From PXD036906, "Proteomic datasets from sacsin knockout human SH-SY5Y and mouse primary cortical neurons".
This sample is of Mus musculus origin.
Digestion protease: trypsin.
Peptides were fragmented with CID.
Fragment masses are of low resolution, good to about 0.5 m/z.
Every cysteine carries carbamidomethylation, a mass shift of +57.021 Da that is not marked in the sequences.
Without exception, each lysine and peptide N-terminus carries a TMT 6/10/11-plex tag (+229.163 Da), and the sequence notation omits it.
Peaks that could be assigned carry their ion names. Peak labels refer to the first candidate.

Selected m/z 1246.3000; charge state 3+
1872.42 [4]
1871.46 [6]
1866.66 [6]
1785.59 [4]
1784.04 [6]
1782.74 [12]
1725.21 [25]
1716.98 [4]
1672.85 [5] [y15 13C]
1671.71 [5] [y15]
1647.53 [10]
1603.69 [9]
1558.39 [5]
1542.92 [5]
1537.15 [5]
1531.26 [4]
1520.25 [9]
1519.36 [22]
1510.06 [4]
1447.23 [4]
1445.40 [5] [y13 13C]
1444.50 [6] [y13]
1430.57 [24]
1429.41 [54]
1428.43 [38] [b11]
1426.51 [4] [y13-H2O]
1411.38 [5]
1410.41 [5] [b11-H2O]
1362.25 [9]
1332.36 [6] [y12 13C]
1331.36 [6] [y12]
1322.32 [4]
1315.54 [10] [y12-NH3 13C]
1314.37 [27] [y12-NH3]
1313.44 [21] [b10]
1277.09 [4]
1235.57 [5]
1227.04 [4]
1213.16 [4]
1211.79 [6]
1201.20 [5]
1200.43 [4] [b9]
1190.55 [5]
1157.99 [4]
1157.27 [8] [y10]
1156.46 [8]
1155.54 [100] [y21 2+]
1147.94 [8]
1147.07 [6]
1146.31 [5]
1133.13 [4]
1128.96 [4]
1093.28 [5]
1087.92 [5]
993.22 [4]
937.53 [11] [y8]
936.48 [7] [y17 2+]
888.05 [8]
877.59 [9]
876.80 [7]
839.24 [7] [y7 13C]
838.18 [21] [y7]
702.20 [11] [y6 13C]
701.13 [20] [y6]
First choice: NTPETDEALIDPNILSLNILSSGYVHPAQDDR
Match probability: 90%
Chemical formula: C159[13C]4H259N42[15N]O57
Calculated mass: 3735.8795 Da
Explained intensity: 48%
Backbone bonds with an ion: 11 of 31
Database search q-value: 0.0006
Stretches of unproven order: N1-L9, P12-L15, S16-L17, N18-I19, G23-Y24, P27-R32